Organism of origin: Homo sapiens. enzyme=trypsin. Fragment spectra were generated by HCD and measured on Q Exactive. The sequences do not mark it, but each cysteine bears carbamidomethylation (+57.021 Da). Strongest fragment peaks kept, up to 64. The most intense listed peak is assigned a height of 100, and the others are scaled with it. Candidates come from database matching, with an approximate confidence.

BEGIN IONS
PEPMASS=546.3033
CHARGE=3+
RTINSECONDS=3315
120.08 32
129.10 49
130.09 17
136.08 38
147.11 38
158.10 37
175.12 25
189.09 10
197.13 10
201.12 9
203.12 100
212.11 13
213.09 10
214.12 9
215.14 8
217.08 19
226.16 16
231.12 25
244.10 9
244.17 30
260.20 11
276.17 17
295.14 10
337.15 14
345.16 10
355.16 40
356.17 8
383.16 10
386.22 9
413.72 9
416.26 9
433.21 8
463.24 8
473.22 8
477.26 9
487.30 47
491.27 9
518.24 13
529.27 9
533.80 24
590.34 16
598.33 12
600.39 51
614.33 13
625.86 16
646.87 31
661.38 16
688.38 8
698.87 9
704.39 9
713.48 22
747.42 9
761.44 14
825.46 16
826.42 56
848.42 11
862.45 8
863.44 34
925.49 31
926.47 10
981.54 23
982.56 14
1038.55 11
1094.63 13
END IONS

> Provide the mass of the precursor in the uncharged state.
Neutral mass = 3 × (m/z − 1.00728) = 1635.888 Da.

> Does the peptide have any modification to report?
No, nothing to report.

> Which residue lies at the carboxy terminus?
Lysine, K.

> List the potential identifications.
MVNPTLGVHEADLLK, very strong

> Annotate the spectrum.
203.12 a2, 129.10 y1-H2O, 147.11 y1, 646.87 y12^2, 231.12 b2, 981.54 y9, 130.09 y1-NH3, 825.46 y7, 1094.63 y10, 598.33 y11^2, 260.20 y2, 345.16 b3, 491.27 y9^2, 688.38 y6

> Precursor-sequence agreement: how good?
The computed m/z is 546.2958; the error is therefore +13.8 ppm.

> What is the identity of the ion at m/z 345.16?
m/z 345.16 is assigned as b3, that is, the first 3 residues (MVN), charge 1+.